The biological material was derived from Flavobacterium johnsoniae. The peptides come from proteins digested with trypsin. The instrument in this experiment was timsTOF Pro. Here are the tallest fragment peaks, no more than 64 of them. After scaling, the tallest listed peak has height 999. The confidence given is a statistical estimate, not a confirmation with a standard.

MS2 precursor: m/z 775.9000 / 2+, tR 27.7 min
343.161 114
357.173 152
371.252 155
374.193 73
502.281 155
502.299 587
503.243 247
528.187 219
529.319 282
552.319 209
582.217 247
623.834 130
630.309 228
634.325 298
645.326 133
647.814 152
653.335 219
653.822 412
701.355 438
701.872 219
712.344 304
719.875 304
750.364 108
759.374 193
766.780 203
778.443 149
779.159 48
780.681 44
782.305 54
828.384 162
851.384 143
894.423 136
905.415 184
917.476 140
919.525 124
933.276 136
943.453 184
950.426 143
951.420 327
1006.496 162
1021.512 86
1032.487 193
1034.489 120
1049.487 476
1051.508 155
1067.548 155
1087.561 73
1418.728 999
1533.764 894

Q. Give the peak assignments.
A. 502.299 -> y4, 917.476 -> y8, 1032.487 -> y9 +D, 630.309 -> y11^2 +NI, 634.325 -> b5, 950.426 -> b8 +DSN, 1049.487 -> b9 +V, 653.335 -> b11^2 +KQ, 1418.728 -> b12 +L, 357.173 -> y3-NH3, 701.355 -> b12-NH3^2, 343.161 -> int. NID

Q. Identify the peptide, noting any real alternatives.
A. KYNIDDSNVKQLN - almost certain, 99%

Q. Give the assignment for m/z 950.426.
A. The peak at m/z 950.426 is b8: the first 8 residues (KYNIDDSN), charge 1+.